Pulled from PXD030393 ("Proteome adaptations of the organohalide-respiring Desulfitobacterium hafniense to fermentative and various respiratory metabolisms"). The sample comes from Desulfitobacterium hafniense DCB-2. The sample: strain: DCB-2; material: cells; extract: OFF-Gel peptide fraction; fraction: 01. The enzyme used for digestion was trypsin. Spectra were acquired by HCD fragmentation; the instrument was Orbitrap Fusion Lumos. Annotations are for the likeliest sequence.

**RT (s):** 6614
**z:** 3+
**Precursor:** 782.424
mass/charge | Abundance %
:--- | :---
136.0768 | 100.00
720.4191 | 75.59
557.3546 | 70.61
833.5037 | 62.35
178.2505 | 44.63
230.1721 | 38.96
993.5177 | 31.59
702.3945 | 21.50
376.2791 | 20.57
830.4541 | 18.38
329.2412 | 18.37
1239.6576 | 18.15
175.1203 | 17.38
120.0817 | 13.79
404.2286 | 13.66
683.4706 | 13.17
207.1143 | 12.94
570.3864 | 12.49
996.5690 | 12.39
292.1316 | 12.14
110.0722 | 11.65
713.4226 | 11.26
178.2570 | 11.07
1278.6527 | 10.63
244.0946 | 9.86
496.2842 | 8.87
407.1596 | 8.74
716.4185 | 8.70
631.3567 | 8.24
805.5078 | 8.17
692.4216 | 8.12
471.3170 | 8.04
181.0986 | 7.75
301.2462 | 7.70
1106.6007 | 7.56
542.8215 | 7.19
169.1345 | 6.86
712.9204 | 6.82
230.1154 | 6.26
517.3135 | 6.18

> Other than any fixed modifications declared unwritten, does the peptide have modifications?
Yes. The peptide carries the following: a TMT 6/10/11-plex tag on the N-terminus.

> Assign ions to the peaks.
y1 +R = 175.1203, y3 +TQ = 404.2286, y4 +L = 517.3135, y5 +N = 631.3567, y6 +A = 702.3945, y7 +Q = 830.4541, y8 +Y = 993.5177, y9 +I = 1106.6007, y11 +GD = 1278.6527, b1 +(tmt)-V = 329.2412, b3 +ID = 557.3546, b4 +Y = 720.4191, b5 +I = 833.5037, b6 +Y = 996.5690, b9 +AGD = 1239.6576, a1 = 301.2462, a4 = 692.4216, a5 = 805.5078, int. TQ = 230.1154, int. AGD = 244.0946, int. YQ = 292.1316, int. YAGD = 407.1596, imm(Y) = 136.0768, whole tag = 230.1721

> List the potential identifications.
(tmt)-VIDYIYAGDIYQANLTQR
ID confidence: very strong

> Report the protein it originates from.
aminodeoxychorismate synthase (Dhaf_4443, B8FVP6), residues 463 to 480.

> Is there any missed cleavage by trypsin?
No, none.

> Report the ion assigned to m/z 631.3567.
That peak, m/z 631.3567, is y5: the last 5 residues (NLTQR), charge 1+.

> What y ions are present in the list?
y1, y3, y4, y5, y6, y7, y8, y9 and y11.